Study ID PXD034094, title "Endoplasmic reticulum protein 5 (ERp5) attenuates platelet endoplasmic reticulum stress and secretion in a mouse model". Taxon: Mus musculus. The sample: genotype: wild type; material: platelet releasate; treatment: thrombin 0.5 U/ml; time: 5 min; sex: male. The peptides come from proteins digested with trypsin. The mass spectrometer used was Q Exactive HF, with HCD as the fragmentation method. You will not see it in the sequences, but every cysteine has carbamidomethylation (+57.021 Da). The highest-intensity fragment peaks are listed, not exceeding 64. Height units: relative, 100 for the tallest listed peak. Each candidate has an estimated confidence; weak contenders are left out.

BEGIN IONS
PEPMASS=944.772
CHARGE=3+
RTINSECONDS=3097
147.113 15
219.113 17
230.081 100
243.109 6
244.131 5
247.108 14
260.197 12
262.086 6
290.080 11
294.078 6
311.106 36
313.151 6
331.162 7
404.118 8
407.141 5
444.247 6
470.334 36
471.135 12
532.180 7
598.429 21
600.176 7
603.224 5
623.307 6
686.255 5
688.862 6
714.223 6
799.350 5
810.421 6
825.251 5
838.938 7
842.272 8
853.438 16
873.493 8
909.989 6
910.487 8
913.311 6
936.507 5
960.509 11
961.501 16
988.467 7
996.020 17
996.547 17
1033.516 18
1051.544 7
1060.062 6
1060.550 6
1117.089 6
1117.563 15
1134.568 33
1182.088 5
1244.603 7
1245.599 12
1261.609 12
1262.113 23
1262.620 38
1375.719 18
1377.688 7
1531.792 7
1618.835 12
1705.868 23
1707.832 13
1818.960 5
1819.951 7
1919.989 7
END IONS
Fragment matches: y1 at 147.113 | int NQ at 243.109 | int SK(fo) at 244.131 | b2-CH4SO at 247.108 | y2 at 260.197 | int TC at 262.086 | int CE at 290.080 | b2 at 311.106 | int SSK(fo)-H2O at 313.151 | int SSK(fo) at 331.162 | b3-CH4SO at 407.141 | int ISSK(fo) at 444.247 | y4 at 470.334 | b3 at 471.135 | int CENQ at 532.180 | y5 at 598.429 | b4 at 600.176 | y10-NH3(2+) at 623.307 | b5 at 714.223 | b6-NH3 at 825.251 | b6 at 842.272 | y14(2+) at 853.438 | y7 at 873.493 | y15(2+) at 909.989 | y15(2+) M+1 at 910.487 | b7 at 913.311 | y16(2+) at 960.509 | y17(2+) at 996.020 | y8 at 1033.516 | y18-NH3(2+) at 1051.544 | y18(2+) at 1060.062 | y19(2+) at 1117.089 | y9 at 1134.568 | y10-H2O at 1244.603 | y10-NH3 at 1245.599 | y21(2+) at 1261.609 | y21(2+) M+1 at 1262.113 | y10 at 1262.620 | y11 at 1375.719 | y12 at 1531.792 | y13 at 1618.835 | y14 at 1705.868 | y15 at 1818.960 | y15 M+1 at 1819.951 | y16 at 1919.989
Plausible peptides: {"YM(ox)CENQATISSK(fo)LQTCCDKPLLK": "moderate, 65%", "YM(ox)CENQATISS(fo)KLQTCCDKPLLK": "very weak, 20%"}
Source protein: Albumin (Alb, P07724); Protein positions: 287-309; Organism: Mus musculus